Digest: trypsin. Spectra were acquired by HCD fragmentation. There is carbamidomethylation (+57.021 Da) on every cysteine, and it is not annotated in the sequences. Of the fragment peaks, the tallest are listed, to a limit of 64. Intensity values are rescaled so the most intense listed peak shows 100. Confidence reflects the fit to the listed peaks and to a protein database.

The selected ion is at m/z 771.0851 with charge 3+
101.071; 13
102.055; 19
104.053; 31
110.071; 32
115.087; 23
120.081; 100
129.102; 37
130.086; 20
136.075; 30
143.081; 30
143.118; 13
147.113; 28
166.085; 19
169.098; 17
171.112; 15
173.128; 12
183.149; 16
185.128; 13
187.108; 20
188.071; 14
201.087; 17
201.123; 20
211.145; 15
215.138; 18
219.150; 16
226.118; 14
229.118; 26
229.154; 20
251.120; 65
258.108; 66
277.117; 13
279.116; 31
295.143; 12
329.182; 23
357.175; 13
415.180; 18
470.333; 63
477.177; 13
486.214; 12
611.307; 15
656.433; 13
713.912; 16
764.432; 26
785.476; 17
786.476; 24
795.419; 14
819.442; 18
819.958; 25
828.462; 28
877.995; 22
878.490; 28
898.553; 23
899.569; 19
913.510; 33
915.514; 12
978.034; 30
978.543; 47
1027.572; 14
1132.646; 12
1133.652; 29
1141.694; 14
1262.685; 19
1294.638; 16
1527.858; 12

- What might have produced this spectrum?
  AADVEAVQTGLDLLEILRQEK
Confidence: 0.99

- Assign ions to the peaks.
  101.071 [Q immonium] | 102.055 [E immonium] | 115.087 [a2] | 129.102 [y1-H2O] | 130.086 [y1-NH3] | 143.081 [b2] | 147.113 [y1] | 258.108 [b3] | 357.175 [b4] | 415.180 [internal ADVE] | 486.214 [b5] | 713.912 [y12 2+] | 764.432 [y13 2+] | 786.476 [y6] | 819.442 [y14-H2O 2+] | 819.958 [y14-NH3 2+] | 828.462 [y14 2+] | 877.995 [y15 2+] | 878.490 [y15 2+ M+1] | 913.510 [y16 2+] | 915.514 [y7] | 978.034 [y17 2+] | 978.543 [y17 2+ M+1] | 1027.572 [y18 2+] | 1141.694 [y9] | 1527.858 [y13]

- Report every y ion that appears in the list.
  y1, y6, y7, y9, y12, y13, y14, y15, y16, y17 and y18.